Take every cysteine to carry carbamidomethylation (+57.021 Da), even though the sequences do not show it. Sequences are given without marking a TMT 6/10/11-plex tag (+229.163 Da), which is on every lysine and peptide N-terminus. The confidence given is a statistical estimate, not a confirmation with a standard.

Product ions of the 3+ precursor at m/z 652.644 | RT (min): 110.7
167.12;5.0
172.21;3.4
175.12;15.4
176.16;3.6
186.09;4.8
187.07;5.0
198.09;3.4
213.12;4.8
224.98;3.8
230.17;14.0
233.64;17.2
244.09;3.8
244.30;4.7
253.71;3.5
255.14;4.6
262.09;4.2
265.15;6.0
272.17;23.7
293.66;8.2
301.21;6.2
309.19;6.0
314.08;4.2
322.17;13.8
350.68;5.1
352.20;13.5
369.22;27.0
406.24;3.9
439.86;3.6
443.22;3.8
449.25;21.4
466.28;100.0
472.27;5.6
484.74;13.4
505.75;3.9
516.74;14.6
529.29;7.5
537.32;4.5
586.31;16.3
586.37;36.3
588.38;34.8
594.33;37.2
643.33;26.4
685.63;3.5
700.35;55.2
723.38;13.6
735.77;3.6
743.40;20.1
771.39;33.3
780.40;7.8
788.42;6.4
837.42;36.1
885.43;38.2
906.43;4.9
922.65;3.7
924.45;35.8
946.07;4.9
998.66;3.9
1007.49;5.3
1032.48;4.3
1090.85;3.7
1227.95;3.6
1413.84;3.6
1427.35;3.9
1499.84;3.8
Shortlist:
1) AGGGGGGGANM[+15.9949]SGGEGAPPPR (prob. 0.99)
PTMs: oxidation on M11 | Chemical formula: C75[13C]4H127N26[15N]O29S | Monoisotopic mass: 1954.9118 Da | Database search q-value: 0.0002 | Protein's organism: Chlamydomonas reinhardtii | Observed mass: 1954.910 Da | Residues whose order the peaks leave open: none
Assignments: 466.28 = y4; 700.35 = b8; 885.43 = b10; 594.33 = y6; 837.42 = y9; 924.45 = y10; 771.39 = b9; 369.22 = y3; 643.33 = b7; 272.17 = y2; 449.25 = y4-NH3; 743.40 = a9; 233.64 = y4++; 586.31 = b6; 175.12 = y1; 230.17 = tag ion; 723.38 = y7; 352.20 = y3-NH3; 780.40 = y8; 529.29 = b5; 301.21 = b1; 472.27 = b4; 1007.49 = y11-CH4SO; 187.07 = internal GE; 906.43 = y10-H2O; 186.09 = internal AN; 255.14 = y2-NH3; 537.32 = y5; 1032.48 = b11; 262.09 = internal NM[+15.9949]; 244.09 = internal GGE

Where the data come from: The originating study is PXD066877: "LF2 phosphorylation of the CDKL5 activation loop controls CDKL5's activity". This sample is of Chlamydomonas reinhardtii origin. Conditions of this sample: method: TMT 6-plex, Q Exactive Plus. Proteins were proteolysed with trypsin. Fragmentation was done with HCD.